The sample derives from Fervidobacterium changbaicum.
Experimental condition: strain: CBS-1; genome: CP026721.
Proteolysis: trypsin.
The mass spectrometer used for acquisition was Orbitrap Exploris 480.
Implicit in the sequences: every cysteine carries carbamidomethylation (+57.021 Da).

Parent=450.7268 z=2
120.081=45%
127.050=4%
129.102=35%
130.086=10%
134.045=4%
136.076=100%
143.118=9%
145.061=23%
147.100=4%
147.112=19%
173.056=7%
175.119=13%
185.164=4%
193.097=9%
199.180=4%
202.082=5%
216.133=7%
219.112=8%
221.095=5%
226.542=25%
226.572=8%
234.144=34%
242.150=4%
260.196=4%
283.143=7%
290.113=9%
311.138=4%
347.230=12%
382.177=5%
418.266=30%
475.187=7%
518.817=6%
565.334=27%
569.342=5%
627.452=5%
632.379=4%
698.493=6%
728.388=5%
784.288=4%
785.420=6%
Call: DGYFALSK - confident, 99%
Mods: none
Molecular formula: C42H61N9O13
Calculated mass: 899.4389 Da
Mass error: +0.2 ppm
Share of listed intensity explained: 71%
Bond coverage: 7 of 7
Protein's organism: Fervidobacterium changbaicum
Neutral mass: 899.439 Da
Fragment annotation:
* 120.081 = immonium F
* 129.102 = y1-H2O+
* 130.086 = y1-NH3+
* 136.076 = immonium Y
* 145.061 = a2+
* 147.112 = y1+
* 173.056 = b2+
* 216.133 = y2-H2O+
* 219.112 = internal-FA
* 234.144 = y2+
* 283.143 = internal-YF-CO
* 311.138 = internal-YF
* 347.230 = y3+
* 382.177 = internal-YFA
* 418.266 = y4+
* 565.334 = y5+
* 785.420 = y7+